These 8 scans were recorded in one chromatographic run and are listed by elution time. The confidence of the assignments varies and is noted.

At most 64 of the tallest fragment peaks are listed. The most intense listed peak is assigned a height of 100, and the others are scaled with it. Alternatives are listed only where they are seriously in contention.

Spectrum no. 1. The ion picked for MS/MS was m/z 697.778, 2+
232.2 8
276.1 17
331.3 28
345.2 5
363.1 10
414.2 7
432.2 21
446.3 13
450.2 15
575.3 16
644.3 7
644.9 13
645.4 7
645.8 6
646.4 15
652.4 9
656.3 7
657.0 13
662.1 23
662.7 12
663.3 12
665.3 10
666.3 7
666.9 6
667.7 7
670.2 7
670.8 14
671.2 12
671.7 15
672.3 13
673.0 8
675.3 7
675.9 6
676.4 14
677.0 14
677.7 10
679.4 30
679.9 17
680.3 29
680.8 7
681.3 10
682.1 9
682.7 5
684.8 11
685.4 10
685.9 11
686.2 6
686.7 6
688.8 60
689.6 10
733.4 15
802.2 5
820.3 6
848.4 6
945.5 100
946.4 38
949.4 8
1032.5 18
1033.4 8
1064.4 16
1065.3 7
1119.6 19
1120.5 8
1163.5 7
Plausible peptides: unknown
Neutral mass: 1393.541 Da

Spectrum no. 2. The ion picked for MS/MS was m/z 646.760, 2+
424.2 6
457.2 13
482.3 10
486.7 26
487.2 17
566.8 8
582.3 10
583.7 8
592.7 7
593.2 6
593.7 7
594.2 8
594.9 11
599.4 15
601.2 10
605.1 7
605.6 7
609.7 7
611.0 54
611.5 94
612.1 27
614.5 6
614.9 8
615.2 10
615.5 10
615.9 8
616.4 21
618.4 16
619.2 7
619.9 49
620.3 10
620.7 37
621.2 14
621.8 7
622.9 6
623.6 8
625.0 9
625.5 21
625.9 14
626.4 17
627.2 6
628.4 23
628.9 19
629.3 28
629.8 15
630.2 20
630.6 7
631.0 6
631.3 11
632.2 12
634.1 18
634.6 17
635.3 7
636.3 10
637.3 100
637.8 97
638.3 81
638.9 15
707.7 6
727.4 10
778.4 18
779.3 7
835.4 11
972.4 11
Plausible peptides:
  C(+57.02)C(+57.02)H(+57.02)C(+57.02)C(+57.02)LLGR	75%
  another sequence or form	25%
Neutral mass: 1291.505 Da
Peak assignments: {"y7++": 486.7, "a3+": 487.2, "y8++": 566.8, "y5+": 618.4, "parent-H2O++": 637.3, "y6+": 778.4, "y6+ isotope": 779.3, "y7+": 972.4}

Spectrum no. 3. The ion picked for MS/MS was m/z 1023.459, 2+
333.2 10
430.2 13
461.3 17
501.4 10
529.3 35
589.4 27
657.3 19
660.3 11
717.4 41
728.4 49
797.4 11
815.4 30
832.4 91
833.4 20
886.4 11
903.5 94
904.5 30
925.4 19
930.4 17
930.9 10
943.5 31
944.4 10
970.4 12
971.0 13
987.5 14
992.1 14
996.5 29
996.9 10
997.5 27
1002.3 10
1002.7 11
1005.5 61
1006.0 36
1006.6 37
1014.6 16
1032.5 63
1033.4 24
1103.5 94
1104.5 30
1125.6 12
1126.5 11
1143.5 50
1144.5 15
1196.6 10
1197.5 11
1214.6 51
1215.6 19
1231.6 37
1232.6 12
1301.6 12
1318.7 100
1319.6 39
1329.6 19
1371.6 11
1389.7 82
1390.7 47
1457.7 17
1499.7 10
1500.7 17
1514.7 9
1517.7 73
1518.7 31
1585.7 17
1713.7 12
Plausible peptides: unassigned
Neutral mass: 2044.903 Da

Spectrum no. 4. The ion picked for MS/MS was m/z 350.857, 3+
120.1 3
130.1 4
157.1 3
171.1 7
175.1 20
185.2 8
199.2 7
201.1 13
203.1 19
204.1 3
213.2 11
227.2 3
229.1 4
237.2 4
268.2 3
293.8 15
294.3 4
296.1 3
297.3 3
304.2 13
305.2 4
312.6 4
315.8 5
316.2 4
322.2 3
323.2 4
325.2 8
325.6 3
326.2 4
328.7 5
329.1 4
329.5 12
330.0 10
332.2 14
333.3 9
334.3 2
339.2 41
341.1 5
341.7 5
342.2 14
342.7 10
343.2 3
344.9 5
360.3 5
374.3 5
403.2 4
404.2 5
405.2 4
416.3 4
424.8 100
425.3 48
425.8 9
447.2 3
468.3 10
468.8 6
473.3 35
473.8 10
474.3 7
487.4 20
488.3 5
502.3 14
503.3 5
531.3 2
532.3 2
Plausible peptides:
  DSFDIIK(+57.02)R	75%
  another sequence or form	25%
Neutral mass: 1049.549 Da
Peak assignments: {"imm. F": 120.1, "y1+": 175.1, "b2-H2O+": 185.2, "b2+": 203.1, "y4++": 293.8, "b3-H2O+": 332.2, "y2-H2O+ or y5-H2O++": 342.2, "y2+": 360.3, "y6++": 424.8, "y7++": 468.3, "y3+": 473.3}

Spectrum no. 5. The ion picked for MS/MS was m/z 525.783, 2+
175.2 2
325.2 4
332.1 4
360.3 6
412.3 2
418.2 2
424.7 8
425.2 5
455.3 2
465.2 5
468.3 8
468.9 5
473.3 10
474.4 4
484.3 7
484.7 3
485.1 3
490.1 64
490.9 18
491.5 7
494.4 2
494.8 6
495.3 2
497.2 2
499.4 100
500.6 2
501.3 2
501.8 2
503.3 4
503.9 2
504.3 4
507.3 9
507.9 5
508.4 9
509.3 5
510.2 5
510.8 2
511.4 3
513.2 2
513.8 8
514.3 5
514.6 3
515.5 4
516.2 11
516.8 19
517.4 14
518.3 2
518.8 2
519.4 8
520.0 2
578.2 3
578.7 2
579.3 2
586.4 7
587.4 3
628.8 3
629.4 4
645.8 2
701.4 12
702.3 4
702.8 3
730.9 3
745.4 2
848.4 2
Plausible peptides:
  DSFDIIK(+57.02)R	75%
  another sequence or form	25%
Neutral mass: 1049.551 Da
Peak assignments: {"b3-H2O+": 332.1, "y2+": 360.3, "y6++": 424.7, "b4+": 465.2, "y7++": 468.3, "y3+": 473.3, "y3+ isotope": 474.4, "parent-H2O++": 516.8, "b5+": 578.2, "y4+": 586.4, "y4+ isotope": 587.4, "y5+": 701.4, "y5+ isotope": 702.3}

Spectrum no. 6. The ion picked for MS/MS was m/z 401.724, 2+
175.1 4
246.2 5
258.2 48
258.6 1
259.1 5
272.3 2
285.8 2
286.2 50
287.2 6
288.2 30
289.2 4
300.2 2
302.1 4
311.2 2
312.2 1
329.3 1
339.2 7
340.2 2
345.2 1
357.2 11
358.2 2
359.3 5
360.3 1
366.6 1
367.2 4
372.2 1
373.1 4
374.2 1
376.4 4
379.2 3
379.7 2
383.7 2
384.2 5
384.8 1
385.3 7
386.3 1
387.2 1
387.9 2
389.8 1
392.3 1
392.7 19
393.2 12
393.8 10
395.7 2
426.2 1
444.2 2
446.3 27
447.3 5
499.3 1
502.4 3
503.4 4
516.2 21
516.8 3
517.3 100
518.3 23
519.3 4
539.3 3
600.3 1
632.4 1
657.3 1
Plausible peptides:
  D(+57.02)LASIAR	50%
  (+57.02)-DLASIAR	20%
  another sequence or form	30%
Neutral mass: 801.433 Da
Peak assignments for the first candidate: {"y1+": 175.1, "y2+": 246.2, "a2+": 258.2, "b2+": 286.2, "b3-H2O+": 339.2, "b3+": 357.2, "b3+ isotope": 358.2, "y3+": 359.3, "y3+ isotope": 360.3, "parent-H2O++": 392.7, "b4+": 444.2, "y4+": 446.3, "y4+ isotope": 447.3, "y5+": 517.3, "y5+ isotope": 518.3, "b5-H2O+": 539.3}

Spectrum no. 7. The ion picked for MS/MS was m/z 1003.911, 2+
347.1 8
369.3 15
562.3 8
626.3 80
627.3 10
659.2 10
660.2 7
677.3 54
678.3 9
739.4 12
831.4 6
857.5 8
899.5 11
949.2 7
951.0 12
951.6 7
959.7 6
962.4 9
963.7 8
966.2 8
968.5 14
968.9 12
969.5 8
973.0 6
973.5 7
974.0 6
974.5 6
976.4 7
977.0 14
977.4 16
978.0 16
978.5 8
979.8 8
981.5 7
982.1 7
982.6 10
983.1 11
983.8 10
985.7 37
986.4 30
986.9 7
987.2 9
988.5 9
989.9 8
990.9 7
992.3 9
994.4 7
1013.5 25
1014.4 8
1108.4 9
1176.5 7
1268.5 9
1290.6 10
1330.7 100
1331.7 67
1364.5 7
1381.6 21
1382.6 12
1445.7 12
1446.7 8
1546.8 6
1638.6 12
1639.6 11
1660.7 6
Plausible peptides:
  (+57.02)-C(+57.02)ENTDPGYNC(+57.02)LPC(+57.02)PPR	55%
  C(+57.02)E(+57.02)NTDPGYNC(+57.02)LPC(+57.02)PPR	20%
  another sequence or form	25%
Neutral mass: 2005.807 Da
Peak assignments for the first candidate: {"b2+": 347.1, "y3+": 369.3, "b4+": 562.3, "y5+": 626.3, "y5+ isotope": 627.3, "b5-H2O+": 659.2, "b5+": 677.3, "b5+ isotope": 678.3, "y6+": 739.4, "b7+": 831.4, "y7+": 899.5, "b8-H2O+": 976.4, "b8-NH3+": 977.4, "b8+": 994.4, "y8+": 1013.5, "y8+ isotope": 1014.4, "b9+": 1108.4, "y9+": 1176.5, "b10+": 1268.5, "y11+": 1330.7, "y11+ isotope": 1331.7, "b11-NH3+": 1364.5, "b11+": 1381.6, "b11+ isotope": 1382.6, "y12+": 1445.7, "y12+ isotope": 1446.7, "y13+": 1546.8, "b13+": 1638.6, "b13+ isotope": 1639.6, "y14+": 1660.7}

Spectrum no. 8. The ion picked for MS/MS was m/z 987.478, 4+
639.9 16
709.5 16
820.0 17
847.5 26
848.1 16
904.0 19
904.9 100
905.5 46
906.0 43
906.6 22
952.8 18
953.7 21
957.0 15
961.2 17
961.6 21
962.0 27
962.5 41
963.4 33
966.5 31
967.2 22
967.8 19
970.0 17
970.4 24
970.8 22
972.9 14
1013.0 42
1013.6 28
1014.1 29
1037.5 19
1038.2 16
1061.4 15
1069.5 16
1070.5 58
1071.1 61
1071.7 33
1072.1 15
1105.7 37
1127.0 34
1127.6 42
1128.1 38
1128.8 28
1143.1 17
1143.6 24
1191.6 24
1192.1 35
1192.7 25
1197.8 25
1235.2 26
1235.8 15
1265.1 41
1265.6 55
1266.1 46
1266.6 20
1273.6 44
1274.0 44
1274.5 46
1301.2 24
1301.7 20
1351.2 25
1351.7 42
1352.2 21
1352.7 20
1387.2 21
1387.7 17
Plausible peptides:
  KDLYLASVFHATAFELDTDGNPFDQDIYGREELR picked at isotope +1	80%
  another sequence or form	20%
Neutral mass: 3945.883 Da (M+1 peak)
Peak assignments: {"y10++": 639.9, "b13++": 709.5, "b15++": 847.5, "b16++": 904.0, "b17++": 961.6, "y16++": 962.5, "y17++": 1013.0, "b9+": 1037.5, "b19++": 1069.5, "y18++": 1070.5, "y19++": 1127.0, "y30+++": 1143.1, "y20++": 1191.6, "y32+++": 1235.2, "y21++": 1265.1, "y33+++": 1273.6, "y23++": 1351.2}

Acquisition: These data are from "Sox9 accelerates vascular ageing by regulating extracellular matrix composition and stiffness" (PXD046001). The sample derives from Homo sapiens. Recorded for this sample: strain: primary aortic vascular smooth muscle cells; material: decellularized extracellular matrix; genotype: Sox9 overexpression; treatment: EGFP-CMV-Sox9 adenovirus; cell state: young (early passage). Proteolysis was carried out with trypsin. Spectrometer: Orbitrap Fusion Lumos. MS2 resolution: low (0.5 m/z tolerance).